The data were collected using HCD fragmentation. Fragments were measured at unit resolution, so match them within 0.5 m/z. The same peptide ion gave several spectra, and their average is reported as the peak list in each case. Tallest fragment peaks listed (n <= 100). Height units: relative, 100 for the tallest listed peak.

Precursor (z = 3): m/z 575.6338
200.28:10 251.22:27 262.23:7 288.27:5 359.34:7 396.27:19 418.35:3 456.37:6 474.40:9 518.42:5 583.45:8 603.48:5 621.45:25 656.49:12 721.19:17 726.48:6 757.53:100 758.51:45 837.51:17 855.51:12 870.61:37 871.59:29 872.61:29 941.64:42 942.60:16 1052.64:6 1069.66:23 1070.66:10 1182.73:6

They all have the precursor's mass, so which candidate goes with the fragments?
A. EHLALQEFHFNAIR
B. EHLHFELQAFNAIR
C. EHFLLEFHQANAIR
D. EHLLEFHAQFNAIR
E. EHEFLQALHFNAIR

EHEFLQALHFNAIR, listed as E. b and y ions with a match: 3 for A, 2 for B, 3 for C, 2 for D and 10 for E.

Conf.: almost certain, 99%
Explained peaks:
y6 757.53
y6 iso1 758.51
y8 941.64
y7 870.61
y9 1069.66
b3 396.27
y12-H2O++ 721.19
b7-H2O 837.51
y8 iso1 942.60
b7 855.51
b5 656.49
y9 iso1 1070.66
y3 359.34
y10 1182.73
y9-NH3 1052.64
y5-NH3 603.48
y2 288.27
b10+++ 418.35